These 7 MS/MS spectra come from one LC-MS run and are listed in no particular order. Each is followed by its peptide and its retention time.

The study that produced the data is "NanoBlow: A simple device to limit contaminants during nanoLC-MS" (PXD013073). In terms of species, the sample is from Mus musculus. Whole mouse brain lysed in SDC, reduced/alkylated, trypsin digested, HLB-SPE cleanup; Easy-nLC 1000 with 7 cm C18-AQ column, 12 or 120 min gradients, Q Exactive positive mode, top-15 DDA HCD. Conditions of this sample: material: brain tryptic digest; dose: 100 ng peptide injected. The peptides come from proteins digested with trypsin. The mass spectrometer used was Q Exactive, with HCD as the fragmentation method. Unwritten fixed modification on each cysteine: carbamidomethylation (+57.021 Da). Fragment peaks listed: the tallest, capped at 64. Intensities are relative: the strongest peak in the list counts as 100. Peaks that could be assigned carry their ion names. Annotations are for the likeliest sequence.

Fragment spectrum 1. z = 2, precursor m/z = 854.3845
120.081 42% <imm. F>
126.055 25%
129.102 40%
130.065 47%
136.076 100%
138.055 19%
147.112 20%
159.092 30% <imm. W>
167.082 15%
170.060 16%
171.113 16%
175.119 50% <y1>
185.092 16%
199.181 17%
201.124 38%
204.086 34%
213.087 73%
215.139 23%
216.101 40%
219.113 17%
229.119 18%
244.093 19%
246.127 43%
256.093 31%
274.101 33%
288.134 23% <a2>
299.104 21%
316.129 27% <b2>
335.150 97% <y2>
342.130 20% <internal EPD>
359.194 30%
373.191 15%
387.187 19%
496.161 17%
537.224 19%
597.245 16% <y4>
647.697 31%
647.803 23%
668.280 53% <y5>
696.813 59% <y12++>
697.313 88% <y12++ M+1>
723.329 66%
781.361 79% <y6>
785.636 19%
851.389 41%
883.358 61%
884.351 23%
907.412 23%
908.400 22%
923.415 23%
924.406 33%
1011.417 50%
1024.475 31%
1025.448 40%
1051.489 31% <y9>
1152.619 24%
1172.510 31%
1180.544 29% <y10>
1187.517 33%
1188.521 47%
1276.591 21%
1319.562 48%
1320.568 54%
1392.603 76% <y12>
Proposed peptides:
#1 WEPDENGVIAFDCR | 0.99
Eluted at 67.8 min

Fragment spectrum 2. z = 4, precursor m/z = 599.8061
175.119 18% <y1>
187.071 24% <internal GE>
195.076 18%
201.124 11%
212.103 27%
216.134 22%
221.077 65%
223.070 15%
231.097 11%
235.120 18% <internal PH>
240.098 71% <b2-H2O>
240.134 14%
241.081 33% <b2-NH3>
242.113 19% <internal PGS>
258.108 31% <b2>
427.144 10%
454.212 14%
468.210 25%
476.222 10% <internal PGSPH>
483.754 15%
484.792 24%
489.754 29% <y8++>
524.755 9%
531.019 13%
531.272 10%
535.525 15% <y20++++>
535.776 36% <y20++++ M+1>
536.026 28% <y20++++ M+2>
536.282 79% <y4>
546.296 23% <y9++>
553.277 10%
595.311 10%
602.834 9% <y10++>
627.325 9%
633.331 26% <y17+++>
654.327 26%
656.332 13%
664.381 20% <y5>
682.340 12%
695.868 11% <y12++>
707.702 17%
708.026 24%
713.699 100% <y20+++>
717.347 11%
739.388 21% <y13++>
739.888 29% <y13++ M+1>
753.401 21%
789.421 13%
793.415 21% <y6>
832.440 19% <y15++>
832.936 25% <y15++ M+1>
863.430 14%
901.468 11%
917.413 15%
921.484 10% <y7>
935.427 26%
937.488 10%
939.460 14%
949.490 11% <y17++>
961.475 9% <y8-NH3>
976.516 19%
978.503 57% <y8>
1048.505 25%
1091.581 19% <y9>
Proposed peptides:
#1 EQPGSPHSVSGEILGQEKPTYR | 0.99
Eluted at 43.8 min

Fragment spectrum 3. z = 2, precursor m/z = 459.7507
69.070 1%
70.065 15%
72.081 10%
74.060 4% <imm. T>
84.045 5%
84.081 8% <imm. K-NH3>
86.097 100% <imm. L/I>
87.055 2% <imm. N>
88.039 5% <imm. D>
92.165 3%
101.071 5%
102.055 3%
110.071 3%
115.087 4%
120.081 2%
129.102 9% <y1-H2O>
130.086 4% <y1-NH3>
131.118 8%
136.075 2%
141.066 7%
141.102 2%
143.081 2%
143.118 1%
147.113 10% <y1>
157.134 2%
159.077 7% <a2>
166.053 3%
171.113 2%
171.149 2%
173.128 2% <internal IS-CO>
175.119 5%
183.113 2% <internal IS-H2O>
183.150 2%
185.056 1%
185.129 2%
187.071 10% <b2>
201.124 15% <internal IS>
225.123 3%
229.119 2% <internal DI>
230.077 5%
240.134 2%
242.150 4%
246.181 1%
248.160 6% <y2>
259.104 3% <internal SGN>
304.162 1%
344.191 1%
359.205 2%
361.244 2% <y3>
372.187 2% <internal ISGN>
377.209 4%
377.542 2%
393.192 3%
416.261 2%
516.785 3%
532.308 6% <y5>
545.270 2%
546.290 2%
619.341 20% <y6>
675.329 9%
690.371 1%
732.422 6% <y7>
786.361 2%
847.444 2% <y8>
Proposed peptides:
#1 ADISGNITK | 0.99
Eluted at 23.9 min

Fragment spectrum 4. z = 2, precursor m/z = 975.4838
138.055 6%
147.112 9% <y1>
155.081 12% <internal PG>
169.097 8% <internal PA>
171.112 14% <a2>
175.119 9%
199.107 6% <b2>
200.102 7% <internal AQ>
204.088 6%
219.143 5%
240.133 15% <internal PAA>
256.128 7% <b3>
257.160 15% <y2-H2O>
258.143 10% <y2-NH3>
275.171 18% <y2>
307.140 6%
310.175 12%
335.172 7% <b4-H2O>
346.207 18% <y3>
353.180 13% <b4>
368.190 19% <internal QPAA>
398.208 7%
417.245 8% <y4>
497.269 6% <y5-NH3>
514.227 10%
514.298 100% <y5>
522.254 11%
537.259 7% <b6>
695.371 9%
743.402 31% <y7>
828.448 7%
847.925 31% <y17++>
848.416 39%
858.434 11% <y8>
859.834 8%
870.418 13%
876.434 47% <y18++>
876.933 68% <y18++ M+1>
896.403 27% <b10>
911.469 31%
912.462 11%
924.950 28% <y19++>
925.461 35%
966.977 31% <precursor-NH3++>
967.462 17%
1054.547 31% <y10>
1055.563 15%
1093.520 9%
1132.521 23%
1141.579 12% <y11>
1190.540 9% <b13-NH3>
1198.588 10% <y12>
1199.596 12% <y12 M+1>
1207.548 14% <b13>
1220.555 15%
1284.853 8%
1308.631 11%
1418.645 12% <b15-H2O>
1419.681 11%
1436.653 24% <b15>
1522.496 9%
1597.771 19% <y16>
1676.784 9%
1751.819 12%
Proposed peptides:
#1 TPGPPSSQGSPVDTQPAAQK | 0.99
Eluted at 34.7 min

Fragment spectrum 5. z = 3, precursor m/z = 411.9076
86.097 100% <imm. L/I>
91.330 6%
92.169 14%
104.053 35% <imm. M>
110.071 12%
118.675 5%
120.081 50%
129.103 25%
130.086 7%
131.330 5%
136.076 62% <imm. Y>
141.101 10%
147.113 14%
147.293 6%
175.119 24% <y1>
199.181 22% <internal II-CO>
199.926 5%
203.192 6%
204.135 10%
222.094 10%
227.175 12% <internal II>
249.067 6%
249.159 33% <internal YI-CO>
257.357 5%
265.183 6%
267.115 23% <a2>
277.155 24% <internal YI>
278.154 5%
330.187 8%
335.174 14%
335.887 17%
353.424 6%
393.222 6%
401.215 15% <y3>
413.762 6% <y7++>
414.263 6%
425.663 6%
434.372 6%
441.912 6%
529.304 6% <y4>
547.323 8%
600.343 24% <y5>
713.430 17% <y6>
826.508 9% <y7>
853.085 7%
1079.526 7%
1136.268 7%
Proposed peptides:
#1 MYIIIAKPER | 0.99
Eluted at 50.8 min

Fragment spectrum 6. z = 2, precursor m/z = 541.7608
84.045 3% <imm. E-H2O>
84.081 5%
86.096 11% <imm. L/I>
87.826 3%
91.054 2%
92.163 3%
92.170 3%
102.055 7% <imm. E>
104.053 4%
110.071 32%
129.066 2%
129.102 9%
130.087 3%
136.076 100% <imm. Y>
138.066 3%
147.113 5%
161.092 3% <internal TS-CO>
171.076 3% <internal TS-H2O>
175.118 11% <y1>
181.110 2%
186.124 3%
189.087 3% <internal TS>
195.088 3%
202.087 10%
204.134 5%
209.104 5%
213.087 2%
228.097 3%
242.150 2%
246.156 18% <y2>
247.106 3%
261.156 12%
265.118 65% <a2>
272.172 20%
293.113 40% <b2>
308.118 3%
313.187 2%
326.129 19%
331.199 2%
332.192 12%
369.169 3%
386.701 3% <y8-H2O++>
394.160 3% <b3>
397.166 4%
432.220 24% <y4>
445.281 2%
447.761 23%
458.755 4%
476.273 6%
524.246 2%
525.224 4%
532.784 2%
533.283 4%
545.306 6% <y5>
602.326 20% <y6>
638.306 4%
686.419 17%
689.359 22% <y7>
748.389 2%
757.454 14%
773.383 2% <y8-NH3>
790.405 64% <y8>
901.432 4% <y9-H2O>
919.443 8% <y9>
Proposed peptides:
#1 YETSGIGEAR | 0.99
Apparently also in the isolation window: MGHAGAIIAGGK/2 at m/z 541.79, with 147.113 y1 | 204.134 y2 | 261.156 y3 | 326.129 b3 | 332.192 y4 | 397.166 b4 | 525.224 b6 | 638.306 b7 | 686.419 y8 | 757.454 y9
Eluted at 23.6 min

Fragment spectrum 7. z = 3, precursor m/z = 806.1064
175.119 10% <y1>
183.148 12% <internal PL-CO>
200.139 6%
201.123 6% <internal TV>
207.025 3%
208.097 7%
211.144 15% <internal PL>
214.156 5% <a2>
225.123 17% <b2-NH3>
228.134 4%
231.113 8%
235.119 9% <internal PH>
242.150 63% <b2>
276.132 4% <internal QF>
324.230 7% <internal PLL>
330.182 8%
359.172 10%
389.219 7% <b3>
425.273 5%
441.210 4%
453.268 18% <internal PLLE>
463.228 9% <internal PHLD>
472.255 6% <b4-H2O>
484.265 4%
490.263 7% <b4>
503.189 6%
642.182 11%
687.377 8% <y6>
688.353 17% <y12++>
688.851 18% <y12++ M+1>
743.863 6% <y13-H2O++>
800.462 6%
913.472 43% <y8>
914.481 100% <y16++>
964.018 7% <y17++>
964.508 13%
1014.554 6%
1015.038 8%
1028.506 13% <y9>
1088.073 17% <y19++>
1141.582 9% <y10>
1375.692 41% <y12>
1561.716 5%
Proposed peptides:
#1 IQFTVPLLEPHLDPEAAEQIR | 0.99
Eluted at 96.3 min